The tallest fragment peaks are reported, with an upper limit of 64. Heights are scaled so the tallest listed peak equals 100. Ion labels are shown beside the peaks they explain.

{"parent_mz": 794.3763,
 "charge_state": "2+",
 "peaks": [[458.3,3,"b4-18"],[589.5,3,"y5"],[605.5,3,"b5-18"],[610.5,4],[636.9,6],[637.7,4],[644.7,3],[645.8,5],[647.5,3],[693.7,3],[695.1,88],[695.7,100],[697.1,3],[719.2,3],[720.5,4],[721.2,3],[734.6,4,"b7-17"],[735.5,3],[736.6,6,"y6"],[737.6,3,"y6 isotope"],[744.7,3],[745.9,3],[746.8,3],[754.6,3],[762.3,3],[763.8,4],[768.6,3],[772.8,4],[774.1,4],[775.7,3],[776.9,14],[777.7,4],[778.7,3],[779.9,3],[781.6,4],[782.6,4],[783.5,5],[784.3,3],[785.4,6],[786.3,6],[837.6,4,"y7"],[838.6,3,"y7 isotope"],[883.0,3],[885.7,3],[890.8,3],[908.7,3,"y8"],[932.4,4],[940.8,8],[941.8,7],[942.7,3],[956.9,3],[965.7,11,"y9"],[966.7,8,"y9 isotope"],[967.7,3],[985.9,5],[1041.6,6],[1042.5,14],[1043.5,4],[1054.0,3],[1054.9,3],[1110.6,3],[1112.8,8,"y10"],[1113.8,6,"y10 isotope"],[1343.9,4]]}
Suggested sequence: EQAFFGATFGLEDR [90%]
Modified residues: none
Calculated mass: 1586.7365 Da
Precursor error: +1.0 ppm
Measured neutral mass: 1586.738 Da
Stretches of unproven order: E1-F4, G10-R14

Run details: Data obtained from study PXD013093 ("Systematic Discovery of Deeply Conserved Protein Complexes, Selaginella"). The sample originates from Selaginella moellendorffii. Recorded for this sample: run type: fraction series; material: green tissue; extract: native protein extract, size exclusion chromatography; fraction: SEC fraction 20. The peptides result from digestion with trypsin. Spectra were acquired on Orbitrap Fusion Lumos. Fragment m/z values are accurate only to about 0.5.